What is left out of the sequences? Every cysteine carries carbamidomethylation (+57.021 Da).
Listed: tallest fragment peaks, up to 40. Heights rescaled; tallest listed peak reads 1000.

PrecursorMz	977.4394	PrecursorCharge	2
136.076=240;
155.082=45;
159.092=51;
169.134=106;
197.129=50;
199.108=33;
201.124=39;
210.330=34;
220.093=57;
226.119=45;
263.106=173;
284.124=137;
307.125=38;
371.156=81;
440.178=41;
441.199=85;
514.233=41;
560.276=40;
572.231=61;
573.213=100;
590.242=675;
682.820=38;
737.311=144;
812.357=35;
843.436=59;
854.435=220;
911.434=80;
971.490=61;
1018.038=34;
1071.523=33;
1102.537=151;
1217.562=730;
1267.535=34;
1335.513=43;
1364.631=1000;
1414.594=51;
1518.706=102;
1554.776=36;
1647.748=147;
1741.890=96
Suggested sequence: PVEDVFRQMDFPGESSN, probability 99%
Mods: none
Formula: C84H124N22O30S
Theoretical neutral mass: 1952.8574 Da
Explained intensity: 75%
Backbone bonds with an ion: 12 of 16
Species: Homo sapiens
Precursor neutral mass: 1952.864 Da
Peak identities: 1364.631 (b11+), 1217.562 (b10+), 590.242 (y6+), 1102.537 (b9+), 1647.748 (b14+), 737.311 (y7+), 284.124 (int(PGE)), 169.134 (a2+), 1518.706 (b13+), 573.213 (y6-NH3+), 441.199 (b4+), 371.156 (int(PGES)), 971.490 (b8+), 572.231 (y6-H2O+), 843.436 (b7+), 220.093 (y2+), 1414.594 (y12+), 197.129 (b2+), 155.082 (int(PG)), 307.125 (y3+), 682.820 (b11++), 1267.535 (y11+)

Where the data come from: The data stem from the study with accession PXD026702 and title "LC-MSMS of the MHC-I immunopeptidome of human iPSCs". The sample derives from Homo sapiens. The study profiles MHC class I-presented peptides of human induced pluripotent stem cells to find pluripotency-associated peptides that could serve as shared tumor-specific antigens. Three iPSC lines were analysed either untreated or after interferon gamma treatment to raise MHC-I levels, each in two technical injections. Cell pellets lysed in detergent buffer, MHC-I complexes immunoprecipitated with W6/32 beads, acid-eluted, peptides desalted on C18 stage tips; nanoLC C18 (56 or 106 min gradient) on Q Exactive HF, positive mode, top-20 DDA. The sample: strain: Fibro-iPSC; material: cells; treatment: untreated; extract: MHC class I immunoprecipitation (W6/32). Peptides analyzed as is, no protease digest. MS/MS acquired on Q Exactive HF.